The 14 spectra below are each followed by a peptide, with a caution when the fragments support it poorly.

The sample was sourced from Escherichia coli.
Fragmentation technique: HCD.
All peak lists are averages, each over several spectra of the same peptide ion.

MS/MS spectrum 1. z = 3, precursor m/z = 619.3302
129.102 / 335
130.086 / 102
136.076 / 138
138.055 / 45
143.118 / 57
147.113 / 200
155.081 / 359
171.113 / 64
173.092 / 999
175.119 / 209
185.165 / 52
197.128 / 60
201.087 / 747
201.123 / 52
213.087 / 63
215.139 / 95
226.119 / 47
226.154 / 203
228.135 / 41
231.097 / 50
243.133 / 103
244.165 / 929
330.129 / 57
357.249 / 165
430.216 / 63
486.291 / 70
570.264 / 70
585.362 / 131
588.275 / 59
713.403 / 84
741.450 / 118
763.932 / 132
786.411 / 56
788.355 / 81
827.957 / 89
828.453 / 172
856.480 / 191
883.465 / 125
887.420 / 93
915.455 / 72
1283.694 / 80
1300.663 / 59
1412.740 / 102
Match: AEETSNRVIN[+0.9840]GVVELPK, probability 99%
Interpreted peaks: 129.102: y1-H2O, 130.086: y1-NH3, 147.113: y1, 173.092: a2, 201.087: b2, 213.087: int(ET-H2O), 215.139: int(EL-CO), 226.154: y2-H2O, 231.097: int(ET), 243.133: int(EL), 244.165: y2, 330.129: b3, 357.249: y3, 486.291: y4, 585.362: y5, 713.403: y13 2+, 741.450: y7, 763.932: y14 2+, 788.355: b7, 828.453: y15 2+, 856.480: y8, 887.420: b8

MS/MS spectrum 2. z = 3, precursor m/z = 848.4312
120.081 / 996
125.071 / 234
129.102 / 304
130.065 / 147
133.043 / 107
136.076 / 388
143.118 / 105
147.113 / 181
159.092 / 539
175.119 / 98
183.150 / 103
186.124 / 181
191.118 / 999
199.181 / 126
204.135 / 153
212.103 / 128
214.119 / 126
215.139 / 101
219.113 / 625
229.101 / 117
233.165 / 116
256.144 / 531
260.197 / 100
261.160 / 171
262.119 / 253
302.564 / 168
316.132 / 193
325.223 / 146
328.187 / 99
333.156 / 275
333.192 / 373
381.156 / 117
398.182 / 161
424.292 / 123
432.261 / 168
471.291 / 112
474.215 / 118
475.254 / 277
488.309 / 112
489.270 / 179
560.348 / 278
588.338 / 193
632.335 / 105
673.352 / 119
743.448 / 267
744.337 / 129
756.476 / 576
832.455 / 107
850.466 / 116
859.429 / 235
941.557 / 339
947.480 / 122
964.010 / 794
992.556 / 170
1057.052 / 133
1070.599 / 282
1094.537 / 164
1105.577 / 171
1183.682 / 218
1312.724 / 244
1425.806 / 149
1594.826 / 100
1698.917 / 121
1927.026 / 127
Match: AFN[+0.9840]PWPMSWLEIEGQPVKVWK, probability 99%
Interpreted peaks: 120.081: immonium F, 129.102: y1-H2O, 147.113: y1, 159.092: immonium W, 191.118: a2, 219.113: b2, 229.101: int(PM), 316.132: b3-H2O, 325.223: int(PVK), 333.192: y2, 424.292: int(PVKV), 432.261: y3, 744.337: int(PMSWLE), 756.476: y6, 941.557: y8, 964.010: y16 2+, 1057.052: y17 2+, 1070.599: y9, 1105.577: y18 2+, 1183.682: y10, 1312.724: y11, 1425.806: y12, 1698.917: y14, 1927.026: y16

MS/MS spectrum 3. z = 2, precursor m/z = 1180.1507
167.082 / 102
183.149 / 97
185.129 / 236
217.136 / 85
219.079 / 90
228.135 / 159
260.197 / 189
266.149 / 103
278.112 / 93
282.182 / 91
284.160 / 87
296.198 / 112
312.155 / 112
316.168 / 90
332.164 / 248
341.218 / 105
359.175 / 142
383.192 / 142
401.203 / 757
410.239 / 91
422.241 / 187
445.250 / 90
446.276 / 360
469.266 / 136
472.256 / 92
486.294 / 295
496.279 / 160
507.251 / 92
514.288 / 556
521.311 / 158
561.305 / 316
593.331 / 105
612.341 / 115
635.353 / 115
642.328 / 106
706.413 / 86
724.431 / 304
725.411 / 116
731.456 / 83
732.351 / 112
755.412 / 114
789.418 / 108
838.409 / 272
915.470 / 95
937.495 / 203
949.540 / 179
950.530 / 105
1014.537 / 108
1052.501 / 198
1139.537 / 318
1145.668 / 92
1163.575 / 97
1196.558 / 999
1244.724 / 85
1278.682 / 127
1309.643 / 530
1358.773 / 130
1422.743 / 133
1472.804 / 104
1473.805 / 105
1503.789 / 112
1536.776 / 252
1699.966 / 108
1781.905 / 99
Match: AITDLPLPQPVVNN[+0.9840]PSVMINLI, probability 60%; or AITDLPLPQPVVNNPSVMIN[+0.9840]LI, probability 20%; or AITDLPLPQPVVN[+0.9840]NPSVMINLI, probability 10%
The fragments leave the site open.
Interpreted peaks, taking the likeliest candidate: 185.129: b2, 266.149: int(PSV-H2O), 284.160: int(PSV), 296.198: int(PVV), 341.218: y3-H2O, 359.175: int(MIN), 383.192: b4-H2O, 401.203: b4, 410.239: int(PVVN), 422.241: int(PQPV), 472.256: int(MINL), 486.294: a5, 496.279: b5-H2O, 514.288: b5, 521.311: int(PQPVV), 593.331: b6-H2O, 635.353: int(PQPVVN), 642.328: int(PSVMIN), 706.413: b7-H2O, 724.431: b7, 949.540: b9, 950.530: b9 iso1, 1145.668: b11, 1244.724: b12, 1358.773: b13, 1473.805: b14

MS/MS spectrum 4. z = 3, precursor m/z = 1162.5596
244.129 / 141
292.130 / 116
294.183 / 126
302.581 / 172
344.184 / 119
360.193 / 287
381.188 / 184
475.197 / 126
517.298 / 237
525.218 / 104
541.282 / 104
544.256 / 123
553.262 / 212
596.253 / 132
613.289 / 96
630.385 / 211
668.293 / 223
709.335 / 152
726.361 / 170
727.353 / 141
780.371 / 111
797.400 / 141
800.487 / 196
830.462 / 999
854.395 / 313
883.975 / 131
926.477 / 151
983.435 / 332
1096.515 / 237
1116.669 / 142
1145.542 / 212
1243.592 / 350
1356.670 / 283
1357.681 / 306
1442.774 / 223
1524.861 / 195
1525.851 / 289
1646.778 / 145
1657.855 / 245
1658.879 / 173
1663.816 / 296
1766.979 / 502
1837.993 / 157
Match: ANPGMAALAQGQFQQATNGSSVLFIESVDGSDFK, probability 90%
Interpreted peaks: 294.183: y2, 525.218: b6-NH3, 541.282: int(PGMAAL), 553.262: y5, 596.253: b7-NH3, 613.289: b7, 668.293: y6, 709.335: b8-NH3, 726.361: b8, 727.353: b8 iso1, 780.371: b9-NH3, 797.400: b9, 854.395: y8, 983.435: y9, 1096.515: y10, 1243.592: y11, 1356.670: y12, 1357.681: y12 iso1

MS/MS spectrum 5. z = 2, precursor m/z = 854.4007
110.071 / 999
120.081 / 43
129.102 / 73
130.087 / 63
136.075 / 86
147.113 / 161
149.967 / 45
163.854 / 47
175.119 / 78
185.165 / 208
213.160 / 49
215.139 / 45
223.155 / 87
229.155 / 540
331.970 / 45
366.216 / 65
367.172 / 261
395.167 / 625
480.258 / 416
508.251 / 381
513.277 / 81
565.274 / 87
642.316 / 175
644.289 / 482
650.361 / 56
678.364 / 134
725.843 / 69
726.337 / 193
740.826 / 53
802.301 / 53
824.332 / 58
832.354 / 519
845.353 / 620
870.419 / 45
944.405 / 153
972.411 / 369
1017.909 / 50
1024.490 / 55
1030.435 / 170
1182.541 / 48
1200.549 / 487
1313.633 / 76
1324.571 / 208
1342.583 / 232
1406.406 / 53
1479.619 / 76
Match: AGEHIGIC[+57.0215]SVC[+57.0215]SAHPL, probability 99%
Interpreted peaks: 110.071: immonium H, 229.155: y2, 366.216: y3, 367.172: a4, 395.167: b4, 480.258: a5, 508.251: b5, 565.274: b6, 650.361: a7, 678.364: b7, 725.843: y13 2+, 870.419: y8, 1024.490: b10, 1030.435: y9, 1182.541: y11-H2O, 1200.549: y11, 1313.633: y12, 1324.571: b13-H2O, 1342.583: b13, 1479.619: b14

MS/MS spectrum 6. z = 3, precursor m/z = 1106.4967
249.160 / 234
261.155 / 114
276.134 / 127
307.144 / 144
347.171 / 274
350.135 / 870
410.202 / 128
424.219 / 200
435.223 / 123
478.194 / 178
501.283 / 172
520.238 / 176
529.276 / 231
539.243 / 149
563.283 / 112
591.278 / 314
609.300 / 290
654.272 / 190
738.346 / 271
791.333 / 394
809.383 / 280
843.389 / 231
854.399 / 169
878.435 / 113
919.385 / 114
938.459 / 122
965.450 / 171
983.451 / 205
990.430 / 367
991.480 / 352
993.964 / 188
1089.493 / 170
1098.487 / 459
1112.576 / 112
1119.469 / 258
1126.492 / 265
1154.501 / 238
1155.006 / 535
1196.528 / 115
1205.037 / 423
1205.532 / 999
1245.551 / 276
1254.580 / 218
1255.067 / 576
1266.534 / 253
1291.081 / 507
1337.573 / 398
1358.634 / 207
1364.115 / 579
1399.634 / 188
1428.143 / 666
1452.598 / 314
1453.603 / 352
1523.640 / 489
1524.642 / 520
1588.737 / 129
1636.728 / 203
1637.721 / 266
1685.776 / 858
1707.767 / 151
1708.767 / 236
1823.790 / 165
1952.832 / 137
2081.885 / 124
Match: ADYIGAFAVTGGLEEDALADAFEAQ[+0.9840]HDDYNK, probability 98%
Interpreted peaks: 261.155: y2, 276.134: int(GAF), 347.171: int(GAFA), 350.135: b3, 424.219: y3, 520.238: b5, 539.243: y4, 563.283: a6, 591.278: b6, 654.272: y5, 738.346: b7, 791.333: y6, 809.383: b8, 991.480: b10-H2O, 1089.493: y19-NH3 2+, 1126.492: y20 2+, 1155.006: y21 2+, 1196.528: y22-H2O 2+, 1205.532: y22 2+, 1255.067: y23 2+, 1364.115: y25 2+, 1399.634: y26 2+, 1428.143: y27 2+, 1453.603: y12, 1524.642: y13, 1637.721: y14, 1708.767: y15, 1823.790: y16, 1952.832: y17, 2081.885: y18

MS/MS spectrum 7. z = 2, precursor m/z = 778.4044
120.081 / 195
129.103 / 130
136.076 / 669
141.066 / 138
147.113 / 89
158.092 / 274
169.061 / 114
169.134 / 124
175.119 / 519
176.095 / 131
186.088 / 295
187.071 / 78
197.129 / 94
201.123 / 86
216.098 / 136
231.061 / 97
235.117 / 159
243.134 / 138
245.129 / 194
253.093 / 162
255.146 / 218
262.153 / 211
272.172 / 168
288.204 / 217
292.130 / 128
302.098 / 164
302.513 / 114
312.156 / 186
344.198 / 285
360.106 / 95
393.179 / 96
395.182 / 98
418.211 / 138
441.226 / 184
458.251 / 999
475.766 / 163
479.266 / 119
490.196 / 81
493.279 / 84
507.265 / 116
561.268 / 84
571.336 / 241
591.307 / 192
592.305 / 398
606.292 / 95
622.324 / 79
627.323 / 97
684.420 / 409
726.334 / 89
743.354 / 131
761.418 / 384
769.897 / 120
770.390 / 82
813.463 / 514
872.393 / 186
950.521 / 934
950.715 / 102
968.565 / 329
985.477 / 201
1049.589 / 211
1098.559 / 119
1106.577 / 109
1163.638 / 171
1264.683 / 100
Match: AGYTNVHELIPWR, probability 99%
Interpreted peaks: 136.076: immonium Y, 158.092: y1-NH3, 175.119: y1, 216.098: int(TN), 243.134: int(EL), 292.130: b3, 393.179: b4, 441.226: y3-NH3, 458.251: y3, 475.766: y7 2+, 479.266: int(VHEL), 490.196: b5-NH3, 493.279: int(HELI), 571.336: y4, 606.292: b6, 684.420: y5, 743.354: b7, 769.897: precursor-NH3 2+, 770.390: precursor-NH3 2+ iso1, 813.463: y6, 872.393: b8, 950.521: y7, 985.477: b9, 1049.589: y8, 1098.559: b10, 1163.638: y9, 1264.683: y10

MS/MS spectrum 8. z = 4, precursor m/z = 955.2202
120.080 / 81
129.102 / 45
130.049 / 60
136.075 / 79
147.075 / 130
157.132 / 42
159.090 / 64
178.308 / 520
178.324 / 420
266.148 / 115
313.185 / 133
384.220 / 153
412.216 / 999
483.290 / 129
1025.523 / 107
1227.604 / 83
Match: ALQAVWDQIMAPSTAAATTSVATDDVHPEVTDIPPAQ, probability 60%
Interpreted peaks: 130.049: y1-NH3, 147.075: y1, 157.132: a2, 159.090: immonium W, 266.148: int(PPA), 313.185: b3, 384.220: b4, 412.216: y4, 483.290: b5, 1025.523: b9, 1227.604: b11

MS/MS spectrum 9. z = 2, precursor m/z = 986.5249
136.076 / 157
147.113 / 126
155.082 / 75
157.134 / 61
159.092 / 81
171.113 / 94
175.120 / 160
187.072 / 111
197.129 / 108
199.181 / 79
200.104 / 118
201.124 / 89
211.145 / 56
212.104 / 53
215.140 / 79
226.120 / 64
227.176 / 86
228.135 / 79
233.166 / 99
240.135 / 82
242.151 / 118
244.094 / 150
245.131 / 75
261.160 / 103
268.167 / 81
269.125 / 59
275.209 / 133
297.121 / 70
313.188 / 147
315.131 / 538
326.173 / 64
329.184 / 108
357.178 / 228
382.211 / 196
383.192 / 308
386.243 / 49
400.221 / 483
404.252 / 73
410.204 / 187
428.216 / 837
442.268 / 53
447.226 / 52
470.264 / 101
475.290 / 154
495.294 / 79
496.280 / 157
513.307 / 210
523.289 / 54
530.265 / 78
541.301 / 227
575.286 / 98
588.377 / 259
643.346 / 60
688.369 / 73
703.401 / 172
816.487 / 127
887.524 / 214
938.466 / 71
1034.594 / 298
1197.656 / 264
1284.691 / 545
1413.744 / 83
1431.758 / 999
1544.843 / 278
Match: AGADLIFSYFALDLAEKK, probability 99%
Interpreted peaks: 136.076: immonium Y, 147.113: y1, 187.072: int(AD), 199.181: int(LI-CO), 200.104: b3, 227.176: int(LI), 233.166: int(IF-CO), 244.094: int(GAD), 261.160: int(IF), 275.209: y2, 297.121: b4-H2O, 315.131: b4, 329.184: int(AEK), 357.178: int(GADL), 386.243: y3-H2O, 400.221: a5, 404.252: y3, 410.204: b5-H2O, 428.216: b5, 442.268: int(LAEK), 447.226: int(FALD), 475.290: y4, 513.307: a6, 523.289: b6-H2O, 541.301: b6, 588.377: y5, 688.369: b7, 703.401: y6, 816.487: y7, 887.524: y8, 938.466: b9, 1034.594: y9, 1197.656: y10, 1284.691: y11, 1413.744: y12-H2O, 1431.758: y12, 1544.843: y13

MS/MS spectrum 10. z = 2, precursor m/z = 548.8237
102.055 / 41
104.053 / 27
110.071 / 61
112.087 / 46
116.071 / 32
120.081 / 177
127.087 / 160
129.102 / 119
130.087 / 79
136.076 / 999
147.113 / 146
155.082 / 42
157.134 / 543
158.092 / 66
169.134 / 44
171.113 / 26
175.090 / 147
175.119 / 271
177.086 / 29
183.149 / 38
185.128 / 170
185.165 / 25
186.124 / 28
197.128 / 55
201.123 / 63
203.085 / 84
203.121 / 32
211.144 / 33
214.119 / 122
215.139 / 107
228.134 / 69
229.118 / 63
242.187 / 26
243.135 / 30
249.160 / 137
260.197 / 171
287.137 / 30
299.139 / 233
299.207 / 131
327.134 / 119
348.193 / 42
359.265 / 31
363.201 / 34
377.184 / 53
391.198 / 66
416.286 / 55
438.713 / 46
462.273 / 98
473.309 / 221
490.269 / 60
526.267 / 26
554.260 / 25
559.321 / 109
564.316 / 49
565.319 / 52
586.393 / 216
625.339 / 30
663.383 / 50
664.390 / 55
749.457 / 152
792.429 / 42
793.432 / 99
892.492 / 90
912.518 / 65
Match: ALYYIGGVIK, probability 99%
Interpreted peaks: 129.102: y1-H2O, 130.087: y1-NH3, 136.076: immonium Y, 147.113: y1, 157.134: a2, 171.113: int(IG), 185.128: b2, 214.119: int(GGV), 228.134: int(IGG), 242.187: y2-H2O, 260.197: y2, 299.139: int(YY-CO), 327.134: int(YY), 348.193: b3, 359.265: y3, 391.198: int(YIGG), 416.286: y4, 473.309: y5, 586.393: y6, 749.457: y7, 912.518: y8

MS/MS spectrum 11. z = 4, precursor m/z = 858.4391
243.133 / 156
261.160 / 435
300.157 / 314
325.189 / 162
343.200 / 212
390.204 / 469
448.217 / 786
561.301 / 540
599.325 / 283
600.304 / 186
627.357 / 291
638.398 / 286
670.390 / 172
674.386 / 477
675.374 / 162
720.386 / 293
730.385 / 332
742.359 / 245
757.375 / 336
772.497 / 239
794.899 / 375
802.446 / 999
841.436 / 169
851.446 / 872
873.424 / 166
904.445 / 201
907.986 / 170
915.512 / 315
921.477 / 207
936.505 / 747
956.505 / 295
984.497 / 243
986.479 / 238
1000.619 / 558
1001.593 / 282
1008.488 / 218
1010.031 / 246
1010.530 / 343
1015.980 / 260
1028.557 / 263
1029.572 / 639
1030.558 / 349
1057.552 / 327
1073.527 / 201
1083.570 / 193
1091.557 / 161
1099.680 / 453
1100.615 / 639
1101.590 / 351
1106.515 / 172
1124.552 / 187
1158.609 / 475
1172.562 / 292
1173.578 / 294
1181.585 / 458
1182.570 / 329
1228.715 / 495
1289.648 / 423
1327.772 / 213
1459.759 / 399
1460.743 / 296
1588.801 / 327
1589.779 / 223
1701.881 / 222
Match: AGLTMSDLTLIDMHEAFAAQTLANIQLLGSER, probability 90%
Interpreted peaks: 325.189: b4-H2O, 343.200: b4, 448.217: y4, 561.301: y5, 674.386: y6, 802.446: y7, 1029.572: y9, 1083.570: y10-NH3, 1091.557: y20-H2O 2+, 1100.615: y10

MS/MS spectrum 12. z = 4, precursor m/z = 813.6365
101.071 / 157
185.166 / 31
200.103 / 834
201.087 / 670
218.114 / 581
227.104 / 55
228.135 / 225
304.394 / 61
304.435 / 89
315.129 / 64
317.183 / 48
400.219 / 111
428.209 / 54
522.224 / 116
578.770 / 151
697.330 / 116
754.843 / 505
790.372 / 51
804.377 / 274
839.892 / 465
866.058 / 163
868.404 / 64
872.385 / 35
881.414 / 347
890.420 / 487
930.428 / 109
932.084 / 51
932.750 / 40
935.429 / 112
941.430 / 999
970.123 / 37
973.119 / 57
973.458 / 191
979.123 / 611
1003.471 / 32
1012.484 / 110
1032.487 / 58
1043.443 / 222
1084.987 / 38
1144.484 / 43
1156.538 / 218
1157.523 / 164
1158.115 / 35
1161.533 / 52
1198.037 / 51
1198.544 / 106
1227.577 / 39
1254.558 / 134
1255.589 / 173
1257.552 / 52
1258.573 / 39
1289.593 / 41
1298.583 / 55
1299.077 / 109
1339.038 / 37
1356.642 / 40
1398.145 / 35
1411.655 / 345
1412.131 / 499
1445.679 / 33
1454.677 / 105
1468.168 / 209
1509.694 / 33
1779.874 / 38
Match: AADGLWEEHRVEDVATPEGFDRDPELVQA, probability 90%
Interpreted peaks: 101.071: immonium Q, 200.103: y2-H2O, 201.087: y2-NH3, 218.114: y2, 227.104: int(PE), 228.135: int(VQ), 315.129: b4, 317.183: y3, 400.219: a5, 428.209: b5, 697.330: b12 2+, 754.843: b13 2+, 804.377: b14 2+, 839.892: b15 2+, 866.058: b23 3+, 872.385: b8, 881.414: b16-H2O 2+, 890.420: b16 2+, 930.428: b17-NH3 2+, 941.430: b25 3+, 979.123: b26 3+, 1003.471: b18 2+, 1289.593: b23-H2O 2+, 1298.583: b23 2+, 1299.077: b23 2+ iso1, 1411.655: b25 2+, 1454.677: y13-H2O, 1468.168: b26 2+

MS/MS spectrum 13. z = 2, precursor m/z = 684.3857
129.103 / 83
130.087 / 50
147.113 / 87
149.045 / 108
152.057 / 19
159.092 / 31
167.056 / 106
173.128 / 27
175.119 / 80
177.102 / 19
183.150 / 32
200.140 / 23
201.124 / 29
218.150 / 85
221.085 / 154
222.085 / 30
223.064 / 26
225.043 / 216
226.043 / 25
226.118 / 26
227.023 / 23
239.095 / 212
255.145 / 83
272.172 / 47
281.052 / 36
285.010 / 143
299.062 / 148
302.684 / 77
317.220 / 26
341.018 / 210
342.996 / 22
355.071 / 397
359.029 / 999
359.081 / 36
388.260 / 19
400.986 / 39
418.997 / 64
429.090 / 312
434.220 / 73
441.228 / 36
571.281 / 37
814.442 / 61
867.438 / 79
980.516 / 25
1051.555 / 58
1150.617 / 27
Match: AIDRDPQAIAVAK, probability 90%
Interpreted peaks: 129.103: y1-H2O, 130.087: y1-NH3, 147.113: y1, 200.140: y2-H2O, 201.124: y2-NH3, 218.150: y2, 317.220: y3, 388.260: y4, 434.220: b8 2+, 571.281: b5, 867.438: b8, 980.516: b9, 1051.555: b10, 1150.617: b11

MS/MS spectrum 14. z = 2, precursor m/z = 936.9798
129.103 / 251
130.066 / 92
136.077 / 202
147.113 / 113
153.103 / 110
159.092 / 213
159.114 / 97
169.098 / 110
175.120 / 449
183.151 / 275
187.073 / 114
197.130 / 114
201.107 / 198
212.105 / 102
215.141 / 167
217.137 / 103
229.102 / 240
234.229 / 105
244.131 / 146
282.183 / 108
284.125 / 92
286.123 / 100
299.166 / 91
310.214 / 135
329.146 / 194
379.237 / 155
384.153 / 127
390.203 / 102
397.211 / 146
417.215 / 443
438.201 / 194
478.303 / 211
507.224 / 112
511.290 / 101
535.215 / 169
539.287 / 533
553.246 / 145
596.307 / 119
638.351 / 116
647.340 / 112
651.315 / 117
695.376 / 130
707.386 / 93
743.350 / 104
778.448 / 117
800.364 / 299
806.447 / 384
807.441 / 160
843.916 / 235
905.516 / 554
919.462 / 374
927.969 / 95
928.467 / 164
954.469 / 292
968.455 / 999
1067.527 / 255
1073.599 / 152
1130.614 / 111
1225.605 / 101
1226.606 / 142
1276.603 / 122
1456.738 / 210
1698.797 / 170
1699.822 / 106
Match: AAGEPLPAVVPAGPDNPMGL, probability 90%
Interpreted peaks: 282.183: int(LPA), 284.125: int(GEP), 286.123: int(PMG), 329.146: b4, 379.237: int(PLPA), 384.153: int(GPDN), 397.211: int(GEPL), 417.215: y4, 438.201: int(PAGPD), 478.303: int(PLPAV), 511.290: a6, 539.287: b6, 707.386: b8, 743.350: y7, 778.448: a9, 800.364: y8, 806.447: b9, 807.441: b9 iso1, 905.516: b10, 927.969: precursor-H2O 2+, 928.467: precursor-NH3 2+, 968.455: y10, 1067.527: y11, 1073.599: b12, 1130.614: b13, 1456.738: b16